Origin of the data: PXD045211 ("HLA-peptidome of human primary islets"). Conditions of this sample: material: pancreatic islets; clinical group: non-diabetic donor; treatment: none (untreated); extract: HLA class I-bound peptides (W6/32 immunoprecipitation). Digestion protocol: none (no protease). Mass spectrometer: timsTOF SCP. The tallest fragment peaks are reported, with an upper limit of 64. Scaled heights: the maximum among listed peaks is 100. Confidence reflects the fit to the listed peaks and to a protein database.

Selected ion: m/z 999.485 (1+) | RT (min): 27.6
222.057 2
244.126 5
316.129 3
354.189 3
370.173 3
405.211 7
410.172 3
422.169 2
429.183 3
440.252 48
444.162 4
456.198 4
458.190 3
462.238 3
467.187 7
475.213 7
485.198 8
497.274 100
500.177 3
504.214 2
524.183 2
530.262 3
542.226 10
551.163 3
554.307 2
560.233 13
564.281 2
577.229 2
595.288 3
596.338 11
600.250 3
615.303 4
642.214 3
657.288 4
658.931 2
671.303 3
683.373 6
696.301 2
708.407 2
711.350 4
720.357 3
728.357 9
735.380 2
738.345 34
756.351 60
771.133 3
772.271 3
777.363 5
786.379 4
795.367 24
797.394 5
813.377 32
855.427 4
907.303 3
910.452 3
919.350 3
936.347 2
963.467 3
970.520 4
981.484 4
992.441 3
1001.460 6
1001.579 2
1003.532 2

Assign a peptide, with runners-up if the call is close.
1) GSDGSVGPVGPA (99%)

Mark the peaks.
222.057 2 ?
244.126 5 y3
316.129 3 ?
354.189 3 ?
370.173 3 ?
405.211 7 ?
410.172 3 ?
422.169 2 ?
429.183 3 ?
440.252 48 y5
444.162 4 ?
456.198 4 ?
458.190 3 ?
462.238 3 ?
467.187 7 ?
475.213 7 ?
485.198 8 b6-H2O
497.274 100 y6
500.177 3 ?
504.214 2 ?
524.183 2 ?
530.262 3 ?
542.226 10 b7-H2O
551.163 3 ?
554.307 2 ?
560.233 13 b7
564.281 2 ?
577.229 2 ?
595.288 3 ?
596.338 11 y7
600.250 3 ?
615.303 4 ?
642.214 3 ?
657.288 4 b8
658.931 2 ?
671.303 3 ?
683.373 6 y8
696.301 2 ?
708.407 2 ?
711.350 4 ?
720.357 3 ?
728.357 9 a9
735.380 2 ?
738.345 34 b9-H2O
756.351 60 b9
771.133 3 ?
772.271 3 ?
777.363 5 ?
786.379 4 ?
795.367 24 b10-H2O
797.394 5 ?
813.377 32 b10
855.427 4 y10
907.303 3 ?
910.452 3 ?
919.350 3 ?
936.347 2 ?
963.467 3 ?
970.520 4 ?
981.484 4 precursor-H2O
992.441 3 ?
1001.460 6 ?
1001.579 2 ?
1003.532 2 ?

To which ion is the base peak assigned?
Assignment for m/z 497.274: y6, i.e. the last 6 residues (GPVGPA), charge 1+.

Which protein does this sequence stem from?
Collagen alpha-2(I) chain (COL1A2, P08123), residues 235 to 246.

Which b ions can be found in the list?
b7, b8, b9 and b10.